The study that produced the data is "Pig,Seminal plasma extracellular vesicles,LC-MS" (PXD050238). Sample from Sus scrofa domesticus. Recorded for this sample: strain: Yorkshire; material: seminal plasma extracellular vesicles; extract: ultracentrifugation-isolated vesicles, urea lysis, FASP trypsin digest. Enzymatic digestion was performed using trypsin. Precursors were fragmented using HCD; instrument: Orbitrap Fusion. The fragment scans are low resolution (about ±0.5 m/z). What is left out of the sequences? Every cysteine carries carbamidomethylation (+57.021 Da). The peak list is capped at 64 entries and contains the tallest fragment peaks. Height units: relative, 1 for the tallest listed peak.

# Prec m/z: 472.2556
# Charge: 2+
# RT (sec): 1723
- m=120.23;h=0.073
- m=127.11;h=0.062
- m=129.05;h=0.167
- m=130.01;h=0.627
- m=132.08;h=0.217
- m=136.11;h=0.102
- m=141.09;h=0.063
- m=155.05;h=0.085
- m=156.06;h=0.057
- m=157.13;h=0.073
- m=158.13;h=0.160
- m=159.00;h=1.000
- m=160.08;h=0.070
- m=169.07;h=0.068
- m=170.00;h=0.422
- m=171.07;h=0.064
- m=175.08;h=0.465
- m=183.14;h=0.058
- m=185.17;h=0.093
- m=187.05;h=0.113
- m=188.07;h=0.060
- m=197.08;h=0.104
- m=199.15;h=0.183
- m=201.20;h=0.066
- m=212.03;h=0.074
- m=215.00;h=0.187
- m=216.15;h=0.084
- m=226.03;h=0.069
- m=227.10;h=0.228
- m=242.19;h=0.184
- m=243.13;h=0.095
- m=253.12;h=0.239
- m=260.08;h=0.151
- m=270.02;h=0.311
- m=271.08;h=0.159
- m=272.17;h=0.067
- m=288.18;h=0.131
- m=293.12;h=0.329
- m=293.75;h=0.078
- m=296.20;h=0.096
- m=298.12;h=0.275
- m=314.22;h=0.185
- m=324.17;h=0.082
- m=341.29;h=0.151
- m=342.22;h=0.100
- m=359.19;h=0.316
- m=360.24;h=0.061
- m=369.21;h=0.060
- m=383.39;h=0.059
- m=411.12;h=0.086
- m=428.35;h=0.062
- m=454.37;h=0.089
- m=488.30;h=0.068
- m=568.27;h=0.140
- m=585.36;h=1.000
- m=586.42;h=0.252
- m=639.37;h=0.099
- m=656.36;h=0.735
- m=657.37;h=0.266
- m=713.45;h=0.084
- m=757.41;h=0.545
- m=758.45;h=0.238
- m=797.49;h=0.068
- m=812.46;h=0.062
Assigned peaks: 157.13 y1-H2O, 158.13 y1-NH3, 175.08 y1, 260.08 a2, 288.18 b2 or y2, 293.12 y5²⁺, 341.29 y3-H2O, 359.19 b3 or y3, 488.30 y4, 585.36 y5, 586.42 y5+i, 639.37 y6-NH3, 656.36 y6, 657.37 y6+i, 757.41 y7, 758.45 y7+i
Leading candidate: WTAPEALR - 0.95
Elemental formula: C43H66N12O12
Cleavages seen: 5 of 7
Precursor neutral mass: 942.497 Da